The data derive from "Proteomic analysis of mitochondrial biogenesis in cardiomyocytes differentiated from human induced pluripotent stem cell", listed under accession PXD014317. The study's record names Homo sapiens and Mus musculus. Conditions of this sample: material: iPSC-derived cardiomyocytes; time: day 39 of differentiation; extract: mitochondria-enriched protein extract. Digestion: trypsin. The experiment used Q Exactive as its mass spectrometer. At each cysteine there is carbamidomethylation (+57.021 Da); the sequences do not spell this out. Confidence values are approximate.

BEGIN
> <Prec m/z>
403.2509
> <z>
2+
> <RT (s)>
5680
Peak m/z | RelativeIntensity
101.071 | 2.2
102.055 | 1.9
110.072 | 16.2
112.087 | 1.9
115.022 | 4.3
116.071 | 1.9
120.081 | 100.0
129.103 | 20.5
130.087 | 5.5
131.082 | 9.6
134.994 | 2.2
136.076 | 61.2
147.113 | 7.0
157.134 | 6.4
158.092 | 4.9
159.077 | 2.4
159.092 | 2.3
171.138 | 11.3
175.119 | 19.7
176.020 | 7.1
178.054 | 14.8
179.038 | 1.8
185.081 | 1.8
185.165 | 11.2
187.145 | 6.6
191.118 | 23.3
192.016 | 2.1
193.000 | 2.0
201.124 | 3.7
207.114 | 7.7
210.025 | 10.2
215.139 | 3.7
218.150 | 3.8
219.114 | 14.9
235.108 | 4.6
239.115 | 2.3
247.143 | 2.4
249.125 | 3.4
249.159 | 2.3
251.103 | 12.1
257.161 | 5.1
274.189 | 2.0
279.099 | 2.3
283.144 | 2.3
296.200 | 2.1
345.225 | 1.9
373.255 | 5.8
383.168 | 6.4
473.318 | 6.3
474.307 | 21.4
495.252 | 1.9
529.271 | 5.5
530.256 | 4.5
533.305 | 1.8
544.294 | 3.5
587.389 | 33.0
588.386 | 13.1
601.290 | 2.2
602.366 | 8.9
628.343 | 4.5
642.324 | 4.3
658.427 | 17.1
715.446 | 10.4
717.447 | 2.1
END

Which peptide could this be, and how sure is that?
FALTVVR
Confidence: near certain

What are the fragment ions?
112.087: immonium R-NH3
120.081: immonium F
158.092: y1-NH3+
175.119: y1+
187.145: internal LT-CO
191.118: a2+
201.124: internal TV
215.139: internal LT
219.114: b2+
257.161: y2-NH3+
274.189: y2+
373.255: y3+
474.307: y4+
587.389: y5+
658.427: y6+

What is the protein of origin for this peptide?
Fructose-2,6-bisphosphatase TIGAR (TIGAR, Q9NQ88, Homo sapiens), residues 4 to 10.

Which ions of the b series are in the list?
b2.

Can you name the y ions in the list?
y1, y2, y3, y4, y5 and y6.

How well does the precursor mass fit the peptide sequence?
The computed m/z is 403.2502; the error is therefore +1.8 ppm.